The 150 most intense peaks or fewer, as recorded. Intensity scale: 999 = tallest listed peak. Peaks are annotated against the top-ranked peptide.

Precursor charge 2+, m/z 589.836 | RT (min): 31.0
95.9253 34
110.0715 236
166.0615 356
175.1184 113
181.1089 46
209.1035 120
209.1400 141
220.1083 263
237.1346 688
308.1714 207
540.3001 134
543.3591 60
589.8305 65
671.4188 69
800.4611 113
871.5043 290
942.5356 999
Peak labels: 110.07 (imm. H) | 175.12 (y1+) | 181.11 (internal-HA-CO) | 209.10 (internal-HA) | 209.14 (a2+) | 237.13 (b2+) | 308.17 (b3+) | 540.30 (y10++) | 543.36 (y5+) | 589.83 (prec++) | 671.42 (y6+) | 800.46 (y7+) | 871.50 (y8+) | 942.54 (y9+)
Leading candidate: VHAAEQAALIR
Certainty: secure, 99%
Modified residues: none
Formula: C51H87N17O15
Calculated monoisotopic mass: 1177.6568 Da
Cleavages seen: 7 of 10
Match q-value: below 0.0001
Residues whose order the peaks leave open: A7-I10

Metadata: The biological material was derived from Microbacterium sp. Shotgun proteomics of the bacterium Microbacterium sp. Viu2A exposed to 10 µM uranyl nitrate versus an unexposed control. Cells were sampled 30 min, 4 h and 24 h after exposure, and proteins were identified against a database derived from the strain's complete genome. The sample: strain: Viu2A. The proteins were cleaved with trypsin. MS used: Q Exactive HF.